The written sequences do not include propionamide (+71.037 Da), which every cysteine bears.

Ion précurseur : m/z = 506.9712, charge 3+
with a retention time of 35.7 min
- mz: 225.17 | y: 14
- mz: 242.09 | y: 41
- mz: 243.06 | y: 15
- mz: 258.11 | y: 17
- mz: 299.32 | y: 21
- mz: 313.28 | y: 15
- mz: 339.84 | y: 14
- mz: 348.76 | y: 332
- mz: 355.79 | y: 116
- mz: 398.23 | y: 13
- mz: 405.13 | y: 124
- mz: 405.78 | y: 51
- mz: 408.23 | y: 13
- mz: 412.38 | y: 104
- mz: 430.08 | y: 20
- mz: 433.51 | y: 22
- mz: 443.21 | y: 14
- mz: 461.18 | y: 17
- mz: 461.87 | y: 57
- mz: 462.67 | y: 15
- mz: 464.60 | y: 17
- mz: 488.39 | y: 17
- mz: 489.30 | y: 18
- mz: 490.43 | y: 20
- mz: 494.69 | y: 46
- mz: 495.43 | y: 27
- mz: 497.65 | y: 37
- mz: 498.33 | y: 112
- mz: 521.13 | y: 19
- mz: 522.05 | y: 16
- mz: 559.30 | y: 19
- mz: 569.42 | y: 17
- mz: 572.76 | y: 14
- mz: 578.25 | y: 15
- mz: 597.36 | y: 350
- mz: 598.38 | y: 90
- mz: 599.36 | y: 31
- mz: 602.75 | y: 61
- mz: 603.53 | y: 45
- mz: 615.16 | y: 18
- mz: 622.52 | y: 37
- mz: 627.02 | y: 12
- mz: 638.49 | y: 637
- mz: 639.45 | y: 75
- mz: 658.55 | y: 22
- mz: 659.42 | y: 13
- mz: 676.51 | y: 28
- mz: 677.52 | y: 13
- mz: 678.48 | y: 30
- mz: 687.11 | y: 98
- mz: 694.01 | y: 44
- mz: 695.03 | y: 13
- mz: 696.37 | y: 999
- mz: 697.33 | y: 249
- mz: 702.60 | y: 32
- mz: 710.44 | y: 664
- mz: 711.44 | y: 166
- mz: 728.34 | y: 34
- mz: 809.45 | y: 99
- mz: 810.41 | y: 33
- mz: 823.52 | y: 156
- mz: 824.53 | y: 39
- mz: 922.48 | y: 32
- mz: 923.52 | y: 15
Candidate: RVEIVILPSHVEK (near certain)
PTMs: none
Elemental formula: C69H119N19O19
Mass error: -0.8 ppm
Cleavages seen: 6 of 12
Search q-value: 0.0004
Order not shown by the fragments: R1-I4, P8-V11
Assignments:
m/z 696.37: y(6)
m/z 710.44: b(6)
m/z 597.36: b(5)
m/z 348.76: y(6)^2+
m/z 697.33: y(6) iso1
m/z 711.44: b(6) iso1
m/z 823.52: b(7)
m/z 405.13: y(7)^2+
m/z 355.79: b(6)^2+
m/z 498.33: b(4)
m/z 412.38: b(7)^2+
m/z 809.45: y(7)
m/z 687.11: b(12)^2+
m/z 598.38: b(5) iso1
m/z 461.87: y(8)^2+
m/z 824.53: b(7) iso1
m/z 622.52: b(11)^2+
m/z 810.41: y(7) iso1
m/z 922.48: y(8)
m/z 299.32: b(5)^2+
m/z 923.52: y(8) iso1

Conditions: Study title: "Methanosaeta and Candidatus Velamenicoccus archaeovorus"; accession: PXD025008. Recorded for this sample: run type: fraction series; organism: Methanosaeta and Candidatus Velamenicoccus archaeovorus (enrichment culture); material: cells; medium: methanogenic medium with limonene as carbon source; fraction: gel slice 10. The digest was prepared with trypsin. The measurements used LTQ Orbitrap Velos as the mass spectrometer and CID for fragmentation. Expect fragment mass errors of up to 0.5 m/z.